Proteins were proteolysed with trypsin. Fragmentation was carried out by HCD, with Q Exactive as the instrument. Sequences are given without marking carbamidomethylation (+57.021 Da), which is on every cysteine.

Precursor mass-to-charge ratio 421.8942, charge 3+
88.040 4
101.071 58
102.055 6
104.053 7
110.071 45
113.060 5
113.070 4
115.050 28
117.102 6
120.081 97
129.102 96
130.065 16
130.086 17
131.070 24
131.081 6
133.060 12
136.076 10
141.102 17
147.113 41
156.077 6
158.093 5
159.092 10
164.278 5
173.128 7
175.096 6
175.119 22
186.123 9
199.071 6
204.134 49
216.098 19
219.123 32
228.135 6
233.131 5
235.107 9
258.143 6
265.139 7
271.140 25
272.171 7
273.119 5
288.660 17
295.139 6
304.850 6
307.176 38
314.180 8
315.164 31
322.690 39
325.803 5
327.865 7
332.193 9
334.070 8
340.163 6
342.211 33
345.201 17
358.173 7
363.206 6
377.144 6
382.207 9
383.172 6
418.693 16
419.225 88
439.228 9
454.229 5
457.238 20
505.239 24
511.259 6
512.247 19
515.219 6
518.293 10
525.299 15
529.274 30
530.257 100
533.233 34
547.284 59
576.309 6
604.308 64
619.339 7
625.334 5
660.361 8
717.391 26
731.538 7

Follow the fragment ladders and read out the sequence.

Precursor at m/z 421.8942 and 3+, hence neutral mass 1262.661 Da.

y series, reading in from the C-terminus, initial value water plus a proton (19.018):
y1 147.113: +128.095 = K
y2 204.134: +57.021 = G
y3 332.193: +128.059 = Q
y4 419.225: +87.032 = S
y5 547.284: +128.059 = Q
y6 660.361: +113.077 = L/I
From the final y ion to the full peptide (MH+): 603.31 = an unresolved gap

b series, N-terminal end first, starting from the mass of a proton (1.007):
b? 342.211: +341.204 = an unresolved gap
b? 457.238: +115.027 = D
b? 604.308: +147.070 = F
b? 717.391: +113.083 = L/I

So far the sequence reads (341.204 Da)DFLQSQGK, with masses in place of the unread parts. I and L are not distinguished.

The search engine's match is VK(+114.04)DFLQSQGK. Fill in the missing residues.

341.204 Da is VK(+114.04), whose residues add up to 341.206.
Peptide mass: 1262.662 Da (calculated).

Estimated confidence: 99%
Labelled peaks: 147.11 y1; 204.13 y2; 332.19 y3; 419.23 y4; 547.28 y5; 660.36 y6; 342.21 b2; 457.24 b3; 604.31 b4; 717.39 b5; 129.10 y1-H2O; 130.09 y1-NH3; 186.12 y2-H2O; 314.18 y3-H2O; 315.16 y3-NH3; 529.27 y5-H2O; 530.26 y5-NH3; 265.14 y5-H2O++; 439.23 b3-H2O; 576.31 a4; 216.10 int QS; 273.12 int SQG; 358.17 int K(+114.04)D; 505.24 int K(+114.04)DF; 88.04 immonium D; 101.07 immonium Q; 120.08 immonium F